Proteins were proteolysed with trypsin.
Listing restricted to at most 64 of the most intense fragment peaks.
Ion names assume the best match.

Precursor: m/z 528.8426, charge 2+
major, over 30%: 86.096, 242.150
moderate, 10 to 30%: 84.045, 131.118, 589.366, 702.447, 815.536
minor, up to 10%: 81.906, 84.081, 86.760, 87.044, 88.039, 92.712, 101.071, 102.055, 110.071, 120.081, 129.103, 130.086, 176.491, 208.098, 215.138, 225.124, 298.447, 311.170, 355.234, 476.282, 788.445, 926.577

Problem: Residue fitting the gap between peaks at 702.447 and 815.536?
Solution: A difference of 113.089 is observed; it matches leucine or isoleucine (L/I), residue mass 113.084.

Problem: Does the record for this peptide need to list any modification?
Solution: No, nothing to report.

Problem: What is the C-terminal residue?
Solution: The residue is arginine (R).

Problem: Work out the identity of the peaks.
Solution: y4 (476.282), y5 +L (589.366), y6 +I (702.447), y7 +L (815.536), b2 +LQ (242.150), b3 +L (355.234), b2-NH3 (225.124), internal-LT (215.138), imm(Q-NH3) (84.045), imm(L/I) (86.096), imm(Q) (101.071)

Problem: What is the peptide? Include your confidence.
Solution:
#1 LQLILTLSR [99%]

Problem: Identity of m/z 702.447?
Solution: The m/z 702.447 peak is y6, meaning the last 6 residues (ILTLSR), charge 1+.